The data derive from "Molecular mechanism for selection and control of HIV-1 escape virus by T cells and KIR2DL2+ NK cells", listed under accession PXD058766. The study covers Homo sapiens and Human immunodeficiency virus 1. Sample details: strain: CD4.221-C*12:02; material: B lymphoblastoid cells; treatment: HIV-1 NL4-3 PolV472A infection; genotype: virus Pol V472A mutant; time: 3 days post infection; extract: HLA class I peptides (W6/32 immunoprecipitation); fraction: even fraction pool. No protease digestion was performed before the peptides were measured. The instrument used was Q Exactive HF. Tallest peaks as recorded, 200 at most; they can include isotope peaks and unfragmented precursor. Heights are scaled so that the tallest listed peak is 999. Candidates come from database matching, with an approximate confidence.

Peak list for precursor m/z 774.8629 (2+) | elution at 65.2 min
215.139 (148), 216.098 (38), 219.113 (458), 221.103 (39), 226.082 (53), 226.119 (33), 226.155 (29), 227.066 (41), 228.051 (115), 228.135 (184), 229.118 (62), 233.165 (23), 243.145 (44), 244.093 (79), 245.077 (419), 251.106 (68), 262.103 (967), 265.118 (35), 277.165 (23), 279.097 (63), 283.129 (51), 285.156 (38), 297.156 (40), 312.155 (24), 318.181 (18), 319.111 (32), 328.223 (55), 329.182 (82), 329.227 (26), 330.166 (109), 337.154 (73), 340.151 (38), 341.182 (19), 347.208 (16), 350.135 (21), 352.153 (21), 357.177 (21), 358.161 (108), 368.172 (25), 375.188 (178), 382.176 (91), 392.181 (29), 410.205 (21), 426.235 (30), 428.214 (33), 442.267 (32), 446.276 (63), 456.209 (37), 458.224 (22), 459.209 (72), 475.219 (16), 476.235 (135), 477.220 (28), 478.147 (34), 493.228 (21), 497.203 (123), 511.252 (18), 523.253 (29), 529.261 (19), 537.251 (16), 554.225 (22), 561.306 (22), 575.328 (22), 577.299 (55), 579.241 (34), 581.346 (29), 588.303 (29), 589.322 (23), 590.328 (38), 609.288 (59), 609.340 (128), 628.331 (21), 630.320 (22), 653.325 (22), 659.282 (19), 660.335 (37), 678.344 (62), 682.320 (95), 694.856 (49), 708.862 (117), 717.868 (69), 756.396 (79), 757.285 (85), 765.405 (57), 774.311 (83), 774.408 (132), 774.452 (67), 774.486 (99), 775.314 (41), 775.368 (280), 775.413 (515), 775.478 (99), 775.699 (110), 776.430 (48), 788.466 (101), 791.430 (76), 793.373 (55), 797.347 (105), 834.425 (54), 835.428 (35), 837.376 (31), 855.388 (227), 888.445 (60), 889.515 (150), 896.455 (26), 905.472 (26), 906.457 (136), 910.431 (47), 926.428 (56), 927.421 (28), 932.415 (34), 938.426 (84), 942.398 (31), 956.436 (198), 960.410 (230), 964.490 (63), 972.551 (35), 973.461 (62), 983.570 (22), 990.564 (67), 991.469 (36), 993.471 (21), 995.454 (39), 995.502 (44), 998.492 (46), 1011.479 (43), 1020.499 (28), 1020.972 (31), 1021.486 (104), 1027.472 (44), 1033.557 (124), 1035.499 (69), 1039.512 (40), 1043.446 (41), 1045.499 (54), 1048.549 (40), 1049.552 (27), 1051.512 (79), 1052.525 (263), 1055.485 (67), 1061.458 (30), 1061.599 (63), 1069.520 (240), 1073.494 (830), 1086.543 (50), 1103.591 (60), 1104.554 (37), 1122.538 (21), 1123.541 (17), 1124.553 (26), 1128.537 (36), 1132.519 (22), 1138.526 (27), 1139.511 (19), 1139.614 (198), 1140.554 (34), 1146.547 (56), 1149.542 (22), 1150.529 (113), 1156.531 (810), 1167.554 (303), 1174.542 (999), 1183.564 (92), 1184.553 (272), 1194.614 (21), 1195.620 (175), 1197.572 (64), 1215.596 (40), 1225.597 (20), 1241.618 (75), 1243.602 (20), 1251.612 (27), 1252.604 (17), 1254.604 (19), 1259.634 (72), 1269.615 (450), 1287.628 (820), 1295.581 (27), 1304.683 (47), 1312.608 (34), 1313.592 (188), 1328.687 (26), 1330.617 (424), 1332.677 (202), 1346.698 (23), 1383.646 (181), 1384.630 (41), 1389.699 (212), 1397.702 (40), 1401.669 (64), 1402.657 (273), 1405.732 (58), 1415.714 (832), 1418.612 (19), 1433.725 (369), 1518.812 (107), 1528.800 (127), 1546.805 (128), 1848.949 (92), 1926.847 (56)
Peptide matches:
1) FAYDGKDYLTLNE | 99%
Modifications: none | Chemical formula: C71H101N15O24 | Precursor error: -2.0 ppm | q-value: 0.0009 | From protein: HLA class I histocompatibility antigen, alpha chain E (HLA-E, P13747) | Location: 137-149 | Measured neutral mass: 1547.711 Da | Residues the ladder does not order: F1-A2
Assignments:
int LT 215.139
b2 219.113
int LN 228.135
y2-H2O 244.093
y2-NH3 245.077
y2 262.103
int YD 279.097
int LTL 328.223
int TLN 329.182
int LTL iso1 329.227
int AYD 350.135
y3-H2O 357.177
y3-NH3 358.161
y3 375.188
b3 382.176
int DYL 392.181
int LTLN 442.267
y4-H2O 458.224
y4-NH3 459.209
y4 476.235
int DYLT 493.228
b4 497.203
b9++ 537.251
b5 554.225
y5 589.322
b6 682.320
b7 797.347
a8 932.415
b8-H2O 942.398
b8 960.410
y8 995.502
y9-NH3 1035.499
a9 1045.499
y9 1052.525
b9-H2O 1055.485
b9 1073.494
a10 1146.547
y10-H2O 1149.542
y10-NH3 1150.529
b10-H2O 1156.531
y10 1167.554
b10 1174.542
a11 1259.634
b11-H2O 1269.615
b11 1287.628
y11-H2O 1312.608
y11-NH3 1313.592
y11 1330.617
b12-NH3 1384.630
b12 1401.669